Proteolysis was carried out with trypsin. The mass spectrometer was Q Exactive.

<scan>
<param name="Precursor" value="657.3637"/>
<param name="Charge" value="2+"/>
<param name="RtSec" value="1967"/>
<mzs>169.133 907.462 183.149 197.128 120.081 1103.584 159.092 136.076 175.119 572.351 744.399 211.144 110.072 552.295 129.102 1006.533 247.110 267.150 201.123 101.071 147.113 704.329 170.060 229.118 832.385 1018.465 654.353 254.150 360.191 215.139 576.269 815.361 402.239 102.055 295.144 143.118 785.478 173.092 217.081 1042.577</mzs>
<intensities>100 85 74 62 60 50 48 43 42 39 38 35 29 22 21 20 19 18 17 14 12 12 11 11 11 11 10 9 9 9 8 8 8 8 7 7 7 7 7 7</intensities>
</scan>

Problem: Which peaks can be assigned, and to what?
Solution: 175.12 y1 | 572.35 y5 | 744.40 y7 | 907.46 y8 | 1006.53 y9 | 1103.58 y10 | 552.30 y10++ | 211.14 b2 | 183.15 a2 | 169.13 internal PV-CO | 197.13 internal PV | 360.19 internal PVY | 101.07 Q immonium | 136.08 Y immonium

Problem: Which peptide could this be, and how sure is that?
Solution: PLPVYGDGLQVR
Confidence in the match: 99%
Also possible: none in contention

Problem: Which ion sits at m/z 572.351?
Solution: m/z 572.351 is labelled y5, which refers to the last 5 residues (GLQVR), charge 1+.

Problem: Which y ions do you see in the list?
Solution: y1, y5, y7, y8, y9 and y10.